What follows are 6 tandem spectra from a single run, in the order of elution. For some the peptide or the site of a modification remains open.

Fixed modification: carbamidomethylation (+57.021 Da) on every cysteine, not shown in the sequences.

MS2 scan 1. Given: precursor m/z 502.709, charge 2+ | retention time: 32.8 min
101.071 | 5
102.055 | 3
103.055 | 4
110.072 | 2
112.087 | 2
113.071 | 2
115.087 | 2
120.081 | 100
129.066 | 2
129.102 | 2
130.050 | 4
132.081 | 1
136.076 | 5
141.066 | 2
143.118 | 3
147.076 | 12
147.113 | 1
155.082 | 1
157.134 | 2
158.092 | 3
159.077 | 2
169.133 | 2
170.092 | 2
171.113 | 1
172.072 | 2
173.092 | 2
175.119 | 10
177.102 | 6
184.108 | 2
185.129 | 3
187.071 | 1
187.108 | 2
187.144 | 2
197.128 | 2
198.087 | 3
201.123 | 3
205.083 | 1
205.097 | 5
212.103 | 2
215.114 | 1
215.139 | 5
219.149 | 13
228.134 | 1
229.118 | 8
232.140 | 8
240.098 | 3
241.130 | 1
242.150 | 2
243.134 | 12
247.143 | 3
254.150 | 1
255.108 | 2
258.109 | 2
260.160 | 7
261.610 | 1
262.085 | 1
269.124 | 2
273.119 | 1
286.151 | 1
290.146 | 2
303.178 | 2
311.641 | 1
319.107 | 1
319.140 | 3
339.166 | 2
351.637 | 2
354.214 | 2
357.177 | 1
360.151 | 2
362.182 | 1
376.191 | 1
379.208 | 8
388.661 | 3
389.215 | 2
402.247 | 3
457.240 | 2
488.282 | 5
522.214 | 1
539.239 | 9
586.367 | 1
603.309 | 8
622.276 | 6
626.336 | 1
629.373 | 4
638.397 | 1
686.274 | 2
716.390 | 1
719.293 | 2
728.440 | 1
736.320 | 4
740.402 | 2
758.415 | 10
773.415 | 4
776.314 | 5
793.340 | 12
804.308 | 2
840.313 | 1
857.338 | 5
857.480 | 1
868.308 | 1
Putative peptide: FGNM(+15.99)CFGR
Confidence: very high
Chemical formula: C42H61N13O12S2
Peaks accounted for: immonium F = 120.081; y7-CH4SO = 793.340; y1 = 175.119; y4 = 539.239; y3 = 379.208; y2 = 232.140; y5-CH4SO = 622.276; a2 = 177.102; y7 = 857.338; b2 = 205.097; y6-CH4SO = 736.320; b3 = 319.140; y1-NH3 = 158.092; immonium R-NH3 = 112.087; y5 = 686.274; y7-NH3 = 840.313; y4-NH3 = 522.214; y4-NH3++ = 261.610; int GNM(+15.99) = 319.107; y2-NH3 = 215.114; y3-NH3 = 362.182

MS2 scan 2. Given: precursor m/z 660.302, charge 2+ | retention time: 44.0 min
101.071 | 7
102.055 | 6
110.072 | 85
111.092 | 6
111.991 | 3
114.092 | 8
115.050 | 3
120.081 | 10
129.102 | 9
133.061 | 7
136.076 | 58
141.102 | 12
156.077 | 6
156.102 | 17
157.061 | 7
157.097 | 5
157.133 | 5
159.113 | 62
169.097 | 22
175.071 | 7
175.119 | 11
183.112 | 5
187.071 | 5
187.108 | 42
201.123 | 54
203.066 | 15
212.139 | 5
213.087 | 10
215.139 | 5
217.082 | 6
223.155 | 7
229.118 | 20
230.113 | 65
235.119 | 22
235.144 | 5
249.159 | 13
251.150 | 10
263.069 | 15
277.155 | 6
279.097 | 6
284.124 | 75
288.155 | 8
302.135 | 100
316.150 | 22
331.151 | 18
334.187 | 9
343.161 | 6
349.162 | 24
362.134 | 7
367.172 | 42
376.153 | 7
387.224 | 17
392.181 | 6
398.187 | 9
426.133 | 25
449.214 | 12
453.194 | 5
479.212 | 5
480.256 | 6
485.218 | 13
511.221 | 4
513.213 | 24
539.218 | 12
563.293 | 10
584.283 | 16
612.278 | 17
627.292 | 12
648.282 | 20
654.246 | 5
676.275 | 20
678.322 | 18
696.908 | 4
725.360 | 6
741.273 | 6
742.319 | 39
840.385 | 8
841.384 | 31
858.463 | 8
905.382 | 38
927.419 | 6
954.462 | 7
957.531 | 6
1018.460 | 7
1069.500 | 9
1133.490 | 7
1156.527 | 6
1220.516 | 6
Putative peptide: unassigned

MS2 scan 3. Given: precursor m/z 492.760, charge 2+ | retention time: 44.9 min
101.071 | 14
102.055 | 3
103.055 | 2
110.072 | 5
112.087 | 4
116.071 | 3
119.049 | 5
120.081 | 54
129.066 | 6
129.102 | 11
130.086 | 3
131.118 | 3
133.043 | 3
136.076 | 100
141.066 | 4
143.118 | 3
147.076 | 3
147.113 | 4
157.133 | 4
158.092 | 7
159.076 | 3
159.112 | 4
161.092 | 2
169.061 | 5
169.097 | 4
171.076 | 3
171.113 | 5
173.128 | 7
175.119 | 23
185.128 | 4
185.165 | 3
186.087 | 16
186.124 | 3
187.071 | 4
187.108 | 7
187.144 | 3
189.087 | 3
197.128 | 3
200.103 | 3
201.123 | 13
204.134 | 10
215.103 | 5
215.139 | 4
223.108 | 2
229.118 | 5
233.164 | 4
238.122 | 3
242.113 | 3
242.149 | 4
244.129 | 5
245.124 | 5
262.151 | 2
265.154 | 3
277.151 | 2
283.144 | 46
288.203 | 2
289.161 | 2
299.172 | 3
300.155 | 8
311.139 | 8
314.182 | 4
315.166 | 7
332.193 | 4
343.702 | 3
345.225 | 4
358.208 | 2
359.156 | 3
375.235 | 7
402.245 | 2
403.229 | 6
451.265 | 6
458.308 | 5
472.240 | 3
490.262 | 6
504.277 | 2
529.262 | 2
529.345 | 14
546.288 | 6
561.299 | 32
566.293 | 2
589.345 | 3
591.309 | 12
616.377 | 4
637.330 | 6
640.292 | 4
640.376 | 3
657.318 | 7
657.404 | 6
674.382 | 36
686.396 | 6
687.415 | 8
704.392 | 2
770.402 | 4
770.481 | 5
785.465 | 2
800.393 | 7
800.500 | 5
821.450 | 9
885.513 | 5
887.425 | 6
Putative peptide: YFIGEISR
Confidence: very high
Chemical formula: C46H69N11O13
Peaks accounted for: immonium Y = 136.076; immonium F = 120.081; a2 = 283.144; y6 = 674.382; y5 = 561.299; y1 = 175.119; int IS = 201.123; y7 = 821.450; b2 = 311.139; int IGE = 300.155; y1-NH3 = 158.092; int IS-CO = 173.128; y3 = 375.235; int GE-H2O = 169.061; y2-NH3 = 245.124; y4-NH3++ = 244.129; int IG = 171.113; immonium R-NH3 = 112.087; int GE = 187.071; int IG-CO = 143.118; int GE-CO = 159.076; immonium E = 102.055; y4 = 504.277; y2 = 262.151; y3-NH3 = 358.208

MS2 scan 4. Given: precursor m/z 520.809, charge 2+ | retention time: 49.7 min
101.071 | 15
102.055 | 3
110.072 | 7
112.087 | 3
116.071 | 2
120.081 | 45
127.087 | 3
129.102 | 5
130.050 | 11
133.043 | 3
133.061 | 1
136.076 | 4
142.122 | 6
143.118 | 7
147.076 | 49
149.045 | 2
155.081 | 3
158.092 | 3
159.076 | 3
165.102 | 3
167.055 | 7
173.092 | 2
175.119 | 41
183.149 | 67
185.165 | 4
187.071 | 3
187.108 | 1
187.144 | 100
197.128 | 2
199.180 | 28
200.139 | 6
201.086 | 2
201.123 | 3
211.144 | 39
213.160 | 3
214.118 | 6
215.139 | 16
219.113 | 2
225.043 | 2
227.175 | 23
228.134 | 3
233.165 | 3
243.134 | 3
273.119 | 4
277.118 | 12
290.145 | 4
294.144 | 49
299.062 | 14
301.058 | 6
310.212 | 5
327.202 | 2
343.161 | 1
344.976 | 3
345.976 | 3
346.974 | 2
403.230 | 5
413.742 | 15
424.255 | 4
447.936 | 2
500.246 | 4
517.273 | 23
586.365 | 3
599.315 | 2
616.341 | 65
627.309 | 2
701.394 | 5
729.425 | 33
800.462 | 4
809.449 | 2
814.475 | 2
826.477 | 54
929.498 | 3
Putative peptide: no reliable match

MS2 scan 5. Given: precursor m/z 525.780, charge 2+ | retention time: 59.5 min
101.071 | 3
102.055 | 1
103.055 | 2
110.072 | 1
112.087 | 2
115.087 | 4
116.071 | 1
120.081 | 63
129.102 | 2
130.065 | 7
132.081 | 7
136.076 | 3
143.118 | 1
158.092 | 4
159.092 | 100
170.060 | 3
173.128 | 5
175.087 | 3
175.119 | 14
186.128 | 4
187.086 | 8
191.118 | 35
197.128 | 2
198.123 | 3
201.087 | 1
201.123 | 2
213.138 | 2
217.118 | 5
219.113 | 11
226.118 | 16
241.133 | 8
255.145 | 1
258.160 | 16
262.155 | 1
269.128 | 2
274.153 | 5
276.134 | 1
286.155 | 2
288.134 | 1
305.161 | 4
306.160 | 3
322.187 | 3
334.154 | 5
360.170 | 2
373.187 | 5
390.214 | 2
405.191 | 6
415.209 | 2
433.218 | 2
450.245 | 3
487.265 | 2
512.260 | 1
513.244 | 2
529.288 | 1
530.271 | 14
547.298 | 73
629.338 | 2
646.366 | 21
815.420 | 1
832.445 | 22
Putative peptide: no reliable match

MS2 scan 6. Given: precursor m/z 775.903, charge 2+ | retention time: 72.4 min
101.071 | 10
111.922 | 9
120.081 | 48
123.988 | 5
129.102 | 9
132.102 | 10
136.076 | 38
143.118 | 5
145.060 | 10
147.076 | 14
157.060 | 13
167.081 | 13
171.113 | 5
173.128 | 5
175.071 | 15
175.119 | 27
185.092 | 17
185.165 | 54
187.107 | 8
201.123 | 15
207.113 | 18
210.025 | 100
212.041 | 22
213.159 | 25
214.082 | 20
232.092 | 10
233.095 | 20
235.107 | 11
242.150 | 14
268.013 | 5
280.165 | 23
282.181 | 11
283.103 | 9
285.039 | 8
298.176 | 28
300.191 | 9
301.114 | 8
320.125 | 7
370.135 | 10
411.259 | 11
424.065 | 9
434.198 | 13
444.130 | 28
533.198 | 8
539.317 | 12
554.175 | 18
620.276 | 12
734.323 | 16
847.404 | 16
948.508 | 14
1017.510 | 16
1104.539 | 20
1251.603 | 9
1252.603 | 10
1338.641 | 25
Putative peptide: VLSFSGLLNWGSDR
Confidence: very high
Chemical formula: C70H107N19O21
Peaks accounted for: a2 = 185.165; immonium F = 120.081; y1 = 175.119; b2 = 213.159; y12 = 1338.641; y10 = 1104.539; y7 = 847.404; y6 = 734.323; y9 = 1017.510; y4 = 434.198; y5 = 620.276; b3-H2O = 282.181; y11 13C = 1252.603; y11 = 1251.603; b3 = 300.191

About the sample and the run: Sample species: Synechococcus elongatus PCC 7942 = FACHB-805. Isolated thylakoid membranes digested in-solution with trypsin (Rapigest, ammonium bicarbonate), C18 StageTip desalting; nanoLC-MS/MS on a Q Exactive in data-dependent top-10 mode; label-free quantification in Progenesis QI. Sample conditions: strain: PCC 7942; material: isolated thylakoid membranes; genotype: wild type; medium: BG11; treatment: growth light (40 µmol photons m-2 s-1); time: 14 days. The sample was digested using trypsin. The data come from Q Exactive.